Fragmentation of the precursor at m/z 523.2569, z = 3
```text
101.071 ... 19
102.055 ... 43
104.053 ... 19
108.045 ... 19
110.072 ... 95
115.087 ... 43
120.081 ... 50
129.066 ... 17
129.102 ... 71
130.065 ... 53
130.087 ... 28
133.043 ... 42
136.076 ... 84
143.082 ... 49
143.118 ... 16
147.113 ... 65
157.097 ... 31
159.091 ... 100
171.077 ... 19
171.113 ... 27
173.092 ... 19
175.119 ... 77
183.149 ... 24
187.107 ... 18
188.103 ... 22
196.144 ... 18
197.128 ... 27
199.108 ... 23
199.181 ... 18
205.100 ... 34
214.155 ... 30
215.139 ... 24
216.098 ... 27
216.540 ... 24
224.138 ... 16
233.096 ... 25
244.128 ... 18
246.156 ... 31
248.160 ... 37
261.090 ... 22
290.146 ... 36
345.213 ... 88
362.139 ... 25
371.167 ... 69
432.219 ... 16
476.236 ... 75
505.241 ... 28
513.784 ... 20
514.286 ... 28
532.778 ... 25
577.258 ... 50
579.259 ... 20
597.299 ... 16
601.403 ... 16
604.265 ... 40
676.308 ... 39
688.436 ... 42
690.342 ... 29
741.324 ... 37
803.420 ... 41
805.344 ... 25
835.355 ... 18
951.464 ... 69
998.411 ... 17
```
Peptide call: AATMEIPIHGN[Deamidated]GEAR (probable, 95%)
Modified residues: deamidation on N11 | Calculated mass: 1566.7460 Da | Mass error: +1.8 ppm | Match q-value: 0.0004 | Protein match: Arfaptin-2 (ARFIP2, P53365) | Protein positions: 9-23 | Protein's organism: Homo sapiens | Measured neutral mass: 1566.749 Da | Order taken from the database: P7-I8, G10-N11
Identified fragments: 110.07 is imm. H, 175.12 is y1, 476.24 is y9 2+, 371.17 is y7 2+, 951.46 is y9, 143.08 is b2, 115.09 is a2, 102.06 is imm. E, 604.27 is y6, 741.32 is y7, 246.16 is y2, 362.14 is internal TME, 532.78 is y10 2+, 188.10 is y3 2+, 104.05 is imm. M, 244.13 is b3, 597.30 is y11 2+, 432.22 is y4

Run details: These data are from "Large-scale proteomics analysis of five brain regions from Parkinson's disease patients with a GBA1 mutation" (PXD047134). Taxonomy: Homo sapiens. Recorded for this sample: material: brain tissue; clinical group: idiopathic Parkinson's disease. Proteolysis was carried out with trypsin. The measurements used Q Exactive HF as the mass spectrometer and HCD for fragmentation.